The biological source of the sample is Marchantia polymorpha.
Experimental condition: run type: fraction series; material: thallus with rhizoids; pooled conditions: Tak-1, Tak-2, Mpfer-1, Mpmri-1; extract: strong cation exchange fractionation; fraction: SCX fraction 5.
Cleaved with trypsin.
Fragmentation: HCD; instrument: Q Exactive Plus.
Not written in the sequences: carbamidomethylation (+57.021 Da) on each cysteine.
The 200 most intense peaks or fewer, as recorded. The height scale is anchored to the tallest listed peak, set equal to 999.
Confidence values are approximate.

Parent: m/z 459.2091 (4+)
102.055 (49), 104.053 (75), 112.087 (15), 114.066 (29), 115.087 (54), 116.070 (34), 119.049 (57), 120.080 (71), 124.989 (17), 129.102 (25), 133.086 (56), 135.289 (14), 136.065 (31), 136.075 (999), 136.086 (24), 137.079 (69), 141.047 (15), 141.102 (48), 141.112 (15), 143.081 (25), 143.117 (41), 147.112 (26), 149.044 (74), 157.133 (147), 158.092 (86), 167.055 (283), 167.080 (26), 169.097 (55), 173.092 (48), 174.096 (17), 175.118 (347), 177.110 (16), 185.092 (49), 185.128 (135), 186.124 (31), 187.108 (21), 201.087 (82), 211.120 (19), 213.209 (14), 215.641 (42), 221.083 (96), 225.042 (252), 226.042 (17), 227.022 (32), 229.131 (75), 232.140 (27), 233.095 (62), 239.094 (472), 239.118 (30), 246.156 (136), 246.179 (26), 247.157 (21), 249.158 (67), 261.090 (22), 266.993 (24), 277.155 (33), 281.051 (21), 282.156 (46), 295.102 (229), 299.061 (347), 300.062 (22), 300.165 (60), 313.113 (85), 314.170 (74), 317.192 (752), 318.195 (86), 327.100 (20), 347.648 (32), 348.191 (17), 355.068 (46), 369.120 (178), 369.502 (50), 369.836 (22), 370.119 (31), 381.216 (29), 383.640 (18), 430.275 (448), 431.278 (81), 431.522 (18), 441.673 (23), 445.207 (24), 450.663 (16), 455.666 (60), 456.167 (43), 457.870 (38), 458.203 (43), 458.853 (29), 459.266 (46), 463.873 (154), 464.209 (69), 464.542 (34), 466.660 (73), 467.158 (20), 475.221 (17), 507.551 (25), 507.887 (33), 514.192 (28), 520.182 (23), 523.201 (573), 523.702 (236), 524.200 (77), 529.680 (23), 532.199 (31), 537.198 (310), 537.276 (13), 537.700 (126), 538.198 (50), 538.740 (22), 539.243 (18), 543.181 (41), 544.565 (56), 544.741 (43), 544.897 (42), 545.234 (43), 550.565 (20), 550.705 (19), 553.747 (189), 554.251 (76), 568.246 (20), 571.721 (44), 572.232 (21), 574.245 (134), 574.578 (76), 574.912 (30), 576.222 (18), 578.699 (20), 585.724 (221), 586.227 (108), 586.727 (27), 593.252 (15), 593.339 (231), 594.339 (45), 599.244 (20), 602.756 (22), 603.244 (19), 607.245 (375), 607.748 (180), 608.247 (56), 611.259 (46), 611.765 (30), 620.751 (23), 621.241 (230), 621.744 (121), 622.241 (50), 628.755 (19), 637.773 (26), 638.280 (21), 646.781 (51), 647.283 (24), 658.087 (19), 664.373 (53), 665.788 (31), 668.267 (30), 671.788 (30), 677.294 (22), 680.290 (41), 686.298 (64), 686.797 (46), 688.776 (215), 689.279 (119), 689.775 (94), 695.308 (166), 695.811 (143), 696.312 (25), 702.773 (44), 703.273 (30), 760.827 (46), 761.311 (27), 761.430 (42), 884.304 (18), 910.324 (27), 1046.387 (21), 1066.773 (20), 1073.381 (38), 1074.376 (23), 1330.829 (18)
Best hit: LAEMPADSGYPAYLAAR with a calcium ion in place of two protons (+37.947 Da); the site is not settled, probability 90%
Identified fragments: 102.06: imm. E, 104.05: imm. M, 112.09: imm. R-NH3, 136.08: imm. Y, 137.08: imm. Y isotope, 157.13: a2, 158.09: y1-NH3, 175.12: y1, 185.13: b2, 215.64: y4++, 229.13: y2-NH3, 246.16: y2, 247.16: y2 isotope, 300.17: y3-NH3, 314.17: b3, 317.19: y3, 318.20: y3 isotope, 348.19: internal AYL, 381.22: y7++, 430.28: y4, 431.28: y4 isotope, 445.21: b4, 593.34: y5, 594.34: y5 isotope, 602.76: y11-NH3++, 611.26: y11++, 611.77: y11++ isotope, 637.77: y12-H2O++, 638.28: y12-H2O++ isotope, 646.78: y12++, 647.28: y12++ isotope, 664.37: y6, 686.30: y13-H2O++, 686.80: y13-H2O++ isotope, 695.31: y13++, 695.81: y13++ isotope, 696.31: y13++ 2nd isotope, 760.83: y14++, 761.43: y7, 910.32: b9, 1073.38: b10, 1074.38: b10 isotope